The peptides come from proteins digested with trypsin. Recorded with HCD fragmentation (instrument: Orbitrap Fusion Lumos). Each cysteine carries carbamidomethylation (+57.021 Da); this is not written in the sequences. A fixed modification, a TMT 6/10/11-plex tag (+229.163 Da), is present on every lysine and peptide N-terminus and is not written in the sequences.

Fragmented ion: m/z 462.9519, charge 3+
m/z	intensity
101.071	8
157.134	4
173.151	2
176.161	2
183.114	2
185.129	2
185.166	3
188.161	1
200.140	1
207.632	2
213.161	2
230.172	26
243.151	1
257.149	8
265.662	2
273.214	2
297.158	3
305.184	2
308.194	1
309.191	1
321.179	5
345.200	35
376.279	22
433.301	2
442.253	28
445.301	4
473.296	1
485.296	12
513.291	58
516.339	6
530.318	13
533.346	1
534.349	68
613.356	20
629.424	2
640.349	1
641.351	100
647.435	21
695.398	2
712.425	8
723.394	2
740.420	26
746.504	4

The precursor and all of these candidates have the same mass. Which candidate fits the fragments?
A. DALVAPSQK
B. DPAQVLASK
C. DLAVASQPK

Choice B (DPAQVLASK). Matched b and y ions by option: 2 for A, 9 for B and 2 for C.

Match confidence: confident
Annotated peaks:
101.07: imm(Q)
157.13: int(LA-CO)
185.13: int(LA)
185.17: int(VL-CO)
213.16: int(VL)
230.17: tag ion
297.16: int(PAQ)
345.20: b1
376.28: y1
442.25: b2
445.30: y2-H2O
485.30: a3
513.29: b3
516.34: y3-H2O
534.35: y3
613.36: a4
629.42: y4-H2O
641.35: b4
647.44: y4
712.43: a5
723.39: b5-NH3
740.42: b5
746.50: y5